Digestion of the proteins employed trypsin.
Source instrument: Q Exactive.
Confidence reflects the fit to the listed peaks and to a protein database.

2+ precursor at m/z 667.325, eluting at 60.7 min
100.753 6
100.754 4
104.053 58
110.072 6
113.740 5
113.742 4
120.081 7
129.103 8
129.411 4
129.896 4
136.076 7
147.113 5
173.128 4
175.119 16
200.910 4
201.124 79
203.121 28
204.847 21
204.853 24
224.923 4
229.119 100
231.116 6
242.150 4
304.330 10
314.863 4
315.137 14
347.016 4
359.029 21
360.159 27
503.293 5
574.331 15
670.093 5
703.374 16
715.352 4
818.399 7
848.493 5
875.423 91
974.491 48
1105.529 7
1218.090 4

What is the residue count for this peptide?
The peptide is 12 residues long.

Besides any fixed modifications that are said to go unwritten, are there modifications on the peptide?
Negative.

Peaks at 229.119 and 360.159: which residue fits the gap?
A difference of 131.040 is observed; it matches methionine (M), residue mass 131.040.

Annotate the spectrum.
y1 = 175.119 | y4 = 503.293 | y5 = 574.331 | y6 = 703.374 | y7 = 818.399 | y8 = 875.423 | y9 = 974.491 | y10 = 1105.529 | b2 = 229.119 | b3 = 360.159 | a2 = 201.124 | internal-MV-CO = 203.121 | internal-MV = 231.116 | internal-QL = 242.150 | imm M = 104.053

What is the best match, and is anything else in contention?
DLMVGDEASQLR (very high)